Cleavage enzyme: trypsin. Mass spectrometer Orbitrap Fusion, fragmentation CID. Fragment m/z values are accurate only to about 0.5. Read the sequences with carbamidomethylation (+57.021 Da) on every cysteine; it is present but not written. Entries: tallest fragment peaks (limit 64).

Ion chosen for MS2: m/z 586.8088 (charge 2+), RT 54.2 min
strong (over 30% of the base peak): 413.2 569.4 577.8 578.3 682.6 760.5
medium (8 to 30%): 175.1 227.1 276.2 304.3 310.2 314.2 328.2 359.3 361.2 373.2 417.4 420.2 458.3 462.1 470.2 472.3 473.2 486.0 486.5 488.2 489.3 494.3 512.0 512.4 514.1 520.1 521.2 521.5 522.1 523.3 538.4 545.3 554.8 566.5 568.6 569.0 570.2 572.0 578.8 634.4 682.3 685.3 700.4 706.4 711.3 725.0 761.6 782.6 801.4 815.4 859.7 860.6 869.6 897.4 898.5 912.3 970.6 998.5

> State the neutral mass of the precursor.
By the relation M = (m/z − 1.00728) × 2, M is 1171.603 Da.

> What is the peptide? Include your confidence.
1. NAQVVQAWTR: 0.99

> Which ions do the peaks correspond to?
175.1 = y1 | 276.2 = y2 | 314.2 = b3 | 413.2 = b4 | 462.1 = y3 | 494.3 = b5-18 or y8^2 | 512.4 = b5 | 578.3 = prec-18^2 | 711.3 = b7 | 760.5 = y6 | 761.6 = y6 M+1 | 897.4 = b8 | 898.5 = b8 M+1 | 970.6 = y8-17 or a9 | 998.5 = b9

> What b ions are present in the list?
b3, b4, b5, b7, b8 and b9.

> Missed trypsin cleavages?
Missed sites: 0.

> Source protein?
PAS domain-containing protein (AB1Y20_011889, A0AB34IJP2), residues 357 to 366.

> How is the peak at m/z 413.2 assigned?
The signal at m/z 413.2 corresponds to b4, namely the first 4 residues (NAQV), charge 1+.